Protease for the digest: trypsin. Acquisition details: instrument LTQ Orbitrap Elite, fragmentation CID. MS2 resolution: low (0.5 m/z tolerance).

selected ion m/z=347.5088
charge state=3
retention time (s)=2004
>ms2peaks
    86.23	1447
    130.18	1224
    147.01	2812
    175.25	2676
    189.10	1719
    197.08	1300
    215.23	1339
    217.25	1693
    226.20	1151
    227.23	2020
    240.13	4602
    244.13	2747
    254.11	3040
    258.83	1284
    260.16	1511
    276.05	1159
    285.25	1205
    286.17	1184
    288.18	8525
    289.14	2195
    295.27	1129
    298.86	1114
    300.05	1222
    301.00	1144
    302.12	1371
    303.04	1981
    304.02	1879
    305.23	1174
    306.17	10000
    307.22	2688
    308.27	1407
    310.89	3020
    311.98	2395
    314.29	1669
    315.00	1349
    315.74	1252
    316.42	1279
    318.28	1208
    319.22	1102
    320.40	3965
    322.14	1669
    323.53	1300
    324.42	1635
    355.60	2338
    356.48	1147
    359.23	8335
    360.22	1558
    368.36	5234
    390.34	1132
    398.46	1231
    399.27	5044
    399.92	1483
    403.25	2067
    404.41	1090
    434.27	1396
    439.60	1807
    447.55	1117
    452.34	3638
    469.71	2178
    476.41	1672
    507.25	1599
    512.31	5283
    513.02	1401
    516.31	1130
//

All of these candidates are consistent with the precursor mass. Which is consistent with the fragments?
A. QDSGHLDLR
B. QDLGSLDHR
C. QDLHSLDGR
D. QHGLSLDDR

Candidate A. Matched b and y fragment ions: 9 for A, 5 for B, 3 for C and 5 for D.

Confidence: 98%
Ion assignments:
86.23,imm(L/I)
175.25,y1
244.13,b2
258.83,y4 2+
288.18,y2
368.36,b7-H2O 2+
399.27,y7 2+
403.25,y3
516.31,y4